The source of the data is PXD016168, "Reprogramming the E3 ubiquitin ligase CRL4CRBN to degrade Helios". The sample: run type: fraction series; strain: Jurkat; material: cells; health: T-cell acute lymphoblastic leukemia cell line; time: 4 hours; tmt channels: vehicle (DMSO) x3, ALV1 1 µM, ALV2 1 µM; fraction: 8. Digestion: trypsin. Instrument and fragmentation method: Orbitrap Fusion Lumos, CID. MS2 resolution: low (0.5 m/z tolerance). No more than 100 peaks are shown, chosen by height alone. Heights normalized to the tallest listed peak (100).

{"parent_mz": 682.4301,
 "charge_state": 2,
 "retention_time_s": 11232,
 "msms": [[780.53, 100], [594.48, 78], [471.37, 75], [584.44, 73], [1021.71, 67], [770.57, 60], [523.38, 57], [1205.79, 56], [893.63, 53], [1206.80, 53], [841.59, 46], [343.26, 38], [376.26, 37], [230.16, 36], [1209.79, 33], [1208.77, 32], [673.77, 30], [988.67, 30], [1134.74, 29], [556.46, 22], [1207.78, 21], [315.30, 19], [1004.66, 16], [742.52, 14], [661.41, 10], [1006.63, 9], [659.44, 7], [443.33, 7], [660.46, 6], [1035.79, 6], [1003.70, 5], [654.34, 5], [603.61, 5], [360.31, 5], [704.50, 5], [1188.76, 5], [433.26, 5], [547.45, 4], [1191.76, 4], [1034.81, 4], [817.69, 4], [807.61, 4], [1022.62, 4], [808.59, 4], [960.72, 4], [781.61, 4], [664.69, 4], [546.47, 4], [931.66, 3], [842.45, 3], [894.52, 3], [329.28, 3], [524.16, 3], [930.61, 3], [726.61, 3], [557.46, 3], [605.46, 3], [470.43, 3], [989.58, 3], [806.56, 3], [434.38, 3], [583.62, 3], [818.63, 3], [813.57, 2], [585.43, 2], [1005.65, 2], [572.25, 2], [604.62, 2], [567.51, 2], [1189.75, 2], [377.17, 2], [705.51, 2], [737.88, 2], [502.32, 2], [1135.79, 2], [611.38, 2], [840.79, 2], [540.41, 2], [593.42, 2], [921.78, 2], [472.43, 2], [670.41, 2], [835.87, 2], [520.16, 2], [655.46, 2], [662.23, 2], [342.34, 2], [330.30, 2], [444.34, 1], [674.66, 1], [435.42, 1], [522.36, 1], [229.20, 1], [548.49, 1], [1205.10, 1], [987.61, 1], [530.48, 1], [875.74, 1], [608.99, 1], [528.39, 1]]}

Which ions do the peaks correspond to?
  376.26 y1
  523.38 y2
  594.48 y3
  780.53 y4
  893.63 y5
  1021.71 y6
  343.26 b1
  471.37 b2
  584.44 b3
  770.57 b4
  841.59 b5
  988.67 b6
  1003.70 y6-H2O
  1004.66 y6-NH3
  567.51 b3-NH3
  315.30 a1
  443.33 a2
  556.46 a3
  742.52 a4
  813.57 a5
  673.77 parent-H2O++
  377.17 y1 13C
  472.43 b2 13C
  585.43 b3 13C
  781.61 y4 13C
  842.45 b5 13C
  894.52 y5 13C
  989.58 b6 13C
  1005.65 y6-NH3 13C
  1022.62 y6 13C

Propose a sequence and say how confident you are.
1. [TMT6plex]-LQLWAFK[TMT6plex] - near certain, 99%

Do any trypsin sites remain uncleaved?
None.

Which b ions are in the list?
b1, b2, b3, b4, b5 and b6.